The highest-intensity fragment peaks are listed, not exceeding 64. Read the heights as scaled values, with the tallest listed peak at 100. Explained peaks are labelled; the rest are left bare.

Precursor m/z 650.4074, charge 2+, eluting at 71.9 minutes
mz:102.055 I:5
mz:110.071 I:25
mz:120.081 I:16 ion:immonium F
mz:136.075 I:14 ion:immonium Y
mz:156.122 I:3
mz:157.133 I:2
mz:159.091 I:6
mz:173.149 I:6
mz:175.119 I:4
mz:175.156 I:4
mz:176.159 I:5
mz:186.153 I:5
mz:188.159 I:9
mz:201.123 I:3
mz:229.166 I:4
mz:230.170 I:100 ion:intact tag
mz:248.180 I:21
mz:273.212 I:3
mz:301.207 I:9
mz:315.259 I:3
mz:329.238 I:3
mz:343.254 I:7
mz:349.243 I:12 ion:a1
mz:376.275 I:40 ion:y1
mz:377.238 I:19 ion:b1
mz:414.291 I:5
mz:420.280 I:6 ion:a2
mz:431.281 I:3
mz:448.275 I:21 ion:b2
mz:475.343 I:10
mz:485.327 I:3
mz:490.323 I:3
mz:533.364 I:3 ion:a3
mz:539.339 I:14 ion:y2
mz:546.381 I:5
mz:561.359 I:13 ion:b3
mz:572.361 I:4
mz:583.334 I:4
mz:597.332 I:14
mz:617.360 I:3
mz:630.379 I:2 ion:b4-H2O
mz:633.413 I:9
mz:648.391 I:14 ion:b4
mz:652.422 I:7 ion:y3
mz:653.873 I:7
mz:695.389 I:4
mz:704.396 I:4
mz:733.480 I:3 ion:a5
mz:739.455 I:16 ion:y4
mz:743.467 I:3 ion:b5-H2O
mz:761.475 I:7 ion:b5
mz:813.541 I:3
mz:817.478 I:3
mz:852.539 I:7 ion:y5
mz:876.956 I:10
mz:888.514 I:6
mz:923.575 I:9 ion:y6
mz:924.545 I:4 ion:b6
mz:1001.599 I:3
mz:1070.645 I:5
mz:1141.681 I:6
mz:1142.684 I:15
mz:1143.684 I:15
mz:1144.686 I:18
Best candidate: [TMT6plex]-FALSLYK[TMT6plex] 99%
Elemental formula: C58[13C]8H104N10[15N]2O14
Error: -0.1 ppm
Bonds covered: 6 of 6
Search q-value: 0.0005
From protein: Antithrombin-III (SERPINC1, I3JLQ7)
Species: Oreochromis niloticus
Neutral mass: 1298.800 Da

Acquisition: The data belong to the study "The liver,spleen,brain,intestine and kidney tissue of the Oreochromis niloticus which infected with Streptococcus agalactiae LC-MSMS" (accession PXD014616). The sample was taken from Oreochromis niloticus niloticus. Recorded for this sample: fraction: 10. Digested with trypsin. Spectra were recorded on Q Exactive using HCD fragmentation.